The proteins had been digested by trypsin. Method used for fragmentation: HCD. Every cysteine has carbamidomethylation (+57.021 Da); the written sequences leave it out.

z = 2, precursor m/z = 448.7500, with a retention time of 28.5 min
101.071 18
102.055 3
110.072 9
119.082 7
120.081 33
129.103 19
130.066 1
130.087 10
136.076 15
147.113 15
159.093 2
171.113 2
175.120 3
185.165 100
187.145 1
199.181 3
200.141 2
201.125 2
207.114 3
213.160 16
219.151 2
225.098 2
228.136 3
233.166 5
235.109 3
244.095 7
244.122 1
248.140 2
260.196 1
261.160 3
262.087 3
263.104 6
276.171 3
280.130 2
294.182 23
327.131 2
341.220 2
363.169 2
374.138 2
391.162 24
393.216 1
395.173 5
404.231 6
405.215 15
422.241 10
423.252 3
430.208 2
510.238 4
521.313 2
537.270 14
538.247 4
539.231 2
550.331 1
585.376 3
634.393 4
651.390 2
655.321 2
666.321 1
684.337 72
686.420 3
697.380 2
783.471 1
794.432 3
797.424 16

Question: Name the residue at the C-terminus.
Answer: K (lysine).

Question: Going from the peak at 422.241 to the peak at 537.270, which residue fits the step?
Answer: For a gap of 115.029, the match is aspartate (D), with residue mass 115.027.

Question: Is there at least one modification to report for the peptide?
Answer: No reportable modification.

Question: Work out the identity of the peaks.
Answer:
- 101.07: imm. Q
- 120.08: imm. F
- 129.10: y(1)-H2O
- 130.09: y(1)-NH3
- 147.11: y(1)
- 185.17: a(2)
- 213.16: b(2)
- 233.17: int. IF-CO
- 235.11: int. FD-CO
- 244.10: int. DQ
- 261.16: int. IF
- 263.10: int. FD
- 276.17: y(2)-H2O
- 294.18: y(2)
- 391.16: int. FDQ
- 404.23: y(3)-H2O
- 405.22: y(3)-NH3
- 422.24: y(3)
- 537.27: y(4)
- 666.32: y(5)-H2O
- 684.34: y(5)
- 797.42: y(6)

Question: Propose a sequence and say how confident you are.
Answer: VIFDQFK
How sure: near certain